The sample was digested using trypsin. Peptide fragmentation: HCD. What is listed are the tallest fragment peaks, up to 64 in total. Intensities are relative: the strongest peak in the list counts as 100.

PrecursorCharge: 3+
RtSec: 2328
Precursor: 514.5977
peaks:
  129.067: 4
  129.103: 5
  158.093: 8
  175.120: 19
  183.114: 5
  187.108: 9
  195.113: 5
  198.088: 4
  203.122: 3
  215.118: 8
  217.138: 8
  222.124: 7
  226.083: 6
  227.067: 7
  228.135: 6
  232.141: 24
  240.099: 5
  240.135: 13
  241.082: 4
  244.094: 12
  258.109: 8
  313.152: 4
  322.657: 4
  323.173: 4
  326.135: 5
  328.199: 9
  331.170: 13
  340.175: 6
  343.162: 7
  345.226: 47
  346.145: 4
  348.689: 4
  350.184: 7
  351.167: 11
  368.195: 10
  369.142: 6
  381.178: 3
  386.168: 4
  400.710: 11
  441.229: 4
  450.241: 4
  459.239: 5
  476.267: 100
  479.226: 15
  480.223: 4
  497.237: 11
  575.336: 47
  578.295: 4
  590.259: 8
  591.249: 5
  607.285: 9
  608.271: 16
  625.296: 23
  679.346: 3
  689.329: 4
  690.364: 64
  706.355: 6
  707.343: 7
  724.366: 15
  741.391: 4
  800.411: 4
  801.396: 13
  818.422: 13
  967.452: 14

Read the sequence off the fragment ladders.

The precursor appears at m/z 514.5977 with charge 3+; its neutral mass is 1540.771 Da.

For the y series, read from the C-terminus and start from water plus a proton (19.018):
y1 175.120: +156.102 = R
y2 232.141: +57.021 = G
y3 345.226: +113.085 = L/I
y4 476.267: +131.041 = M
y5 575.336: +99.069 = V
y6 690.364: +115.028 = D
y7 818.422: +128.058 = Q
MH+ - last y ion: 723.36 = an unassigned stretch

Start at 1.007 (a proton) and follow the b series from the N-terminus:
b? 240.135: +239.128 = an unassigned stretch
b? 368.195: +128.060 = Q
b? 497.237: +129.042 = E
b? 625.296: +128.059 = Q
b? 724.366: +99.070 = V
b? 967.452: +243.086 = a gap (could be D + Q, or E + N, or G + W, in either order)

These singly charged ions give only part of the sequence: <239.128>QEQVQDVMLGR. Leu and Ile weigh the same, so both are written L.

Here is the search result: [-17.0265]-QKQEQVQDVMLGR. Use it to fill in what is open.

The gap of 239.128 is [-17.0265]-QK, calculated 239.127.
The peptide's calculated mass is 1540.767 Da.

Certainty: 0.99
What each peak is: 158.093 = y1-NH3 | 175.120 = y1 | 215.118 = y2-NH3 | 222.124 = b2-H2O | 228.135 = int QV | 232.141 = y2 | 240.099 = int QE-H2O | 240.135 = b2 | 244.094 = int QD | 258.109 = int QE | 313.152 = b5²⁺ | 328.199 = y3-NH3 | 343.162 = int VQD | 345.226 = y3 | 346.145 = int DVM | 350.184 = b3-H2O | 351.167 = b3-NH3 | 368.195 = b3 | 386.168 = int QEQ | 400.710 = y7-H2O²⁺ | 450.241 = y8-H2O²⁺ | 476.267 = y4 | 479.226 = b4-H2O | 497.237 = b4 | 575.336 = y5 | 607.285 = b5-H2O | 608.271 = b5-NH3 | 625.296 = b5 | 690.364 = y6 | 706.355 = b6-H2O | 707.343 = b6-NH3 | 724.366 = b6 | 800.411 = y7-H2O | 801.396 = y7-NH3 | 818.422 = y7 | 967.452 = b8